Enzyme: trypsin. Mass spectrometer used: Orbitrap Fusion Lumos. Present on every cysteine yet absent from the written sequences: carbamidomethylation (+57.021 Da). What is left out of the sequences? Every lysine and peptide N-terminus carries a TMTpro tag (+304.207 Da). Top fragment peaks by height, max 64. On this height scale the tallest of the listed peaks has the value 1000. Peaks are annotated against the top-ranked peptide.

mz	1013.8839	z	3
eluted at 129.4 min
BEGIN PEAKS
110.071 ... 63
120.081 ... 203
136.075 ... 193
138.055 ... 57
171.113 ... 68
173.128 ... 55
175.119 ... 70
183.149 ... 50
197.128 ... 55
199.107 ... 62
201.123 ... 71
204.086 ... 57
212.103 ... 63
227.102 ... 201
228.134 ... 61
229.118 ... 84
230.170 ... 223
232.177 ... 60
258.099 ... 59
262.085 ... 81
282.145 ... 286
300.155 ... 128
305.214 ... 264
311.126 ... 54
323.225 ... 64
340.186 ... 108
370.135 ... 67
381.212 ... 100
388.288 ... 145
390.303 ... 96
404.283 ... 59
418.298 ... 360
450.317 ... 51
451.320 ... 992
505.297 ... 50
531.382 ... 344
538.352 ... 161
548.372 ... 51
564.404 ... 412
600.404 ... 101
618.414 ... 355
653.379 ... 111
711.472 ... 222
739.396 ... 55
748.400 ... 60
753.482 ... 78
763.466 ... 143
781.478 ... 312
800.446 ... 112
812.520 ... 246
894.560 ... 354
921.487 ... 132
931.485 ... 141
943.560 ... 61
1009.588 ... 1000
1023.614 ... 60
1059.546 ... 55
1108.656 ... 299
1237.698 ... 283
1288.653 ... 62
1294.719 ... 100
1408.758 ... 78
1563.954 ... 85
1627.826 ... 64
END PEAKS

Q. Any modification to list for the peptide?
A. Yes. Mods: oxidation on M14.

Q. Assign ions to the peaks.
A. 451.320 is y1, 564.404 is y2, 711.472 is y3, 812.520 is y4, 943.560 is y5, 418.298 is b1, 531.382 is b2, 618.414 is b3, 781.478 is b4, 894.560 is b5, 1009.588 is b6, 1108.656 is b7, 1237.698 is b8, 1294.719 is b9, 1408.758 is b10, 600.404 is b3-H2O, 763.466 is b4-H2O, 390.303 is a1, 753.482 is a4, 173.128 is int LS-CO, 201.123 is int LS, 228.134 is int IN, 229.118 is int LD, 262.085 is int NM[+15.9949], 120.081 is Imm-F, 136.075 is Imm-Y, 305.214 is intact tag

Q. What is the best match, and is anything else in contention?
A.
#1 LLSYLDVEGNSINM[+15.9949]VQMTFLK, very likely, 95%

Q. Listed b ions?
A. b1, b2, b3, b4, b5, b6, b7, b8, b9 and b10.